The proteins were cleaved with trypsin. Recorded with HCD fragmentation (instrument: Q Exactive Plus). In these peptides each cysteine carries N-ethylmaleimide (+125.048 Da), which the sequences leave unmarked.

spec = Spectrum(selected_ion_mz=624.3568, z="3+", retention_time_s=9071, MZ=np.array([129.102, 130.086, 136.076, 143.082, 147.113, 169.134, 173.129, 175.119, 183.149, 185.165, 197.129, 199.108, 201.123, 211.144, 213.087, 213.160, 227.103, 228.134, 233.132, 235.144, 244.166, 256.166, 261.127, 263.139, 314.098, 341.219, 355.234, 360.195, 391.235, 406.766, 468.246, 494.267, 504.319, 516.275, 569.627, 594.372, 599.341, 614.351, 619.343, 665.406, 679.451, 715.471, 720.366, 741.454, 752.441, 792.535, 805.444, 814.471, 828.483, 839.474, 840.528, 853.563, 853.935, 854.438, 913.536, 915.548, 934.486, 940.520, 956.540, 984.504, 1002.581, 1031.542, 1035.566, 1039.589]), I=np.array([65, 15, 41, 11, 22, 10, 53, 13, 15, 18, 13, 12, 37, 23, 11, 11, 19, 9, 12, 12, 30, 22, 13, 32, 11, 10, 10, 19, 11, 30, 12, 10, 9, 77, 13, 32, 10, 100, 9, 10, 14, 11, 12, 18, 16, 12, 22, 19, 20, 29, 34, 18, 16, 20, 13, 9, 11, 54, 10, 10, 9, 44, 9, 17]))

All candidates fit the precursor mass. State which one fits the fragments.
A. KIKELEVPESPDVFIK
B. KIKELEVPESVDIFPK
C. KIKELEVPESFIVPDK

B, i.e. KIKELEVPESVDIFPK.

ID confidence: very high
Peak identities: 516.275 = y_9 2+; 129.102 = y_1-H2O; 1031.542 = y_9; 244.166 = y_2; 805.444 = y_7; 147.113 = y_1; 741.454 = b_6; 130.086 = y_1-NH3; 934.486 = y_8; 391.235 = y_3; 504.319 = y_4; 619.343 = y_5
Likely also present: AAIVKPVIANDVM[Oxidation]LVTSSAPRPPK, charge 4, m/z 623.36; its peaks: 143.082 = b_2; 256.166 = b_3; 341.219 = y_3; 355.234 = b_4; 594.372 = y_5; 665.406 = y_6; 679.451 = b_7; 752.441 = y_7; 792.535 = b_8; 839.474 = y_8; 940.520 = y_9; 1039.589 = y_10